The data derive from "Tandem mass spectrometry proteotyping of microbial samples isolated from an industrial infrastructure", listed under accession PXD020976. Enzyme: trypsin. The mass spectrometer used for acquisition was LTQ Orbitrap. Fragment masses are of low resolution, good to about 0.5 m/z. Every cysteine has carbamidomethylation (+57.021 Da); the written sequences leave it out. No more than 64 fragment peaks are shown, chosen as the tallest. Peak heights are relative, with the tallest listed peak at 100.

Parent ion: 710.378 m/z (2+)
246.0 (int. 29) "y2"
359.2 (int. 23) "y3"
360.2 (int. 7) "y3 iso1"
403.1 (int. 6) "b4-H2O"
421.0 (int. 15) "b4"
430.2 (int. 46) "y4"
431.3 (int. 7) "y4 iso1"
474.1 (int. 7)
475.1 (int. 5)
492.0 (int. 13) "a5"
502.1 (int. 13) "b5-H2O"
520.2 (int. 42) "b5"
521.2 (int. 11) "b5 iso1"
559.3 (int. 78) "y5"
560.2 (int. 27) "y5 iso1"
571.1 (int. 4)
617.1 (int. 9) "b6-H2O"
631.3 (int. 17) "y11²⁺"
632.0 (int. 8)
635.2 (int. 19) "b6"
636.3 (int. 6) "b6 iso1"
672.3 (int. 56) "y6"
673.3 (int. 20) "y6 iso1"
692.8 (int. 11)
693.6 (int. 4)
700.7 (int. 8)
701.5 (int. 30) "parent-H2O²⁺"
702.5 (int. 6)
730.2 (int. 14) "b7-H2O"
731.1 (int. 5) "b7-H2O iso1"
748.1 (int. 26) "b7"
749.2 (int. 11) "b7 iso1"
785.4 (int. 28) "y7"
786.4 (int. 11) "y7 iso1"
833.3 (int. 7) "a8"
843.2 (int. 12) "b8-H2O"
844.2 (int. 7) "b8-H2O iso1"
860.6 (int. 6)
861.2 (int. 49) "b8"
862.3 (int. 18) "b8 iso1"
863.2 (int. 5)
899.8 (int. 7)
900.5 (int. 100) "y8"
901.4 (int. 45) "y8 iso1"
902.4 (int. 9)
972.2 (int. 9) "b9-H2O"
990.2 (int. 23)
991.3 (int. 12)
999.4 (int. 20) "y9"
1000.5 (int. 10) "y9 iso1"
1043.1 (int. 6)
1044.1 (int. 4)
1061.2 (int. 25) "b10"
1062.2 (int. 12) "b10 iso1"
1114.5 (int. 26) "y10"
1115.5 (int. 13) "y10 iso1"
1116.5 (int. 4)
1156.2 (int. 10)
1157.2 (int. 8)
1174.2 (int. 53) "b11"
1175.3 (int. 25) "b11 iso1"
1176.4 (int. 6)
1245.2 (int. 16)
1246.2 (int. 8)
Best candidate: TGFDVDLIEALAR - high
Mods: none
Formula: C63H102N16O21
Matched intensity: 85%
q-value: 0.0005